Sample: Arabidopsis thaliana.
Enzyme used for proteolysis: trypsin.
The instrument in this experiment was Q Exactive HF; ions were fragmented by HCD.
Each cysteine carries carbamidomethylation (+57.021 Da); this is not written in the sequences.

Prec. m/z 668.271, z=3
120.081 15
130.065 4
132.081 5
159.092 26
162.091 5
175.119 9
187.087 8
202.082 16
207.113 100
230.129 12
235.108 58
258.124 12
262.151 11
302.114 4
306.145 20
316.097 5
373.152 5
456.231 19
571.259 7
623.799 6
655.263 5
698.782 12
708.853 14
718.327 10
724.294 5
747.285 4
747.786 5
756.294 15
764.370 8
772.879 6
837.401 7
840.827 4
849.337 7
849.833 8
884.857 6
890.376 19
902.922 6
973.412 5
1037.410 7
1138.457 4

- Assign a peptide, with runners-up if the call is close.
  SFAWDSGNTM(ox)GDFDGHSR [firm, 99%]

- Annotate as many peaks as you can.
  175.119 = y1, 262.151 = y2, 456.231 = y4, 571.259 = y5, 718.327 = y6, 890.376 = y8, 1037.410 = y9, 1138.457 = y10, 655.263 = y12^2, 698.782 = y13^2, 756.294 = y14^2, 849.337 = y15^2, 884.857 = y16^2, 235.108 = b2, 306.145 = b3, 973.412 = y9-CH4SO, 724.294 = y14-CH4SO^2, 747.285 = y14-H2O^2, 747.786 = y14-NH3^2, 840.827 = y15-NH3^2, 207.113 = a2, 230.129 = internal AW-CO, 258.124 = internal AW, 302.114 = internal WD, 373.152 = internal AWD, 120.081 = immonium F, 159.092 = immonium W, 849.833 = y15^2 13C

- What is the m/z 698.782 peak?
  The peak at m/z 698.782 is y13^2: the last 13 residues (SGNTMGDFDGHSR), charge 2+.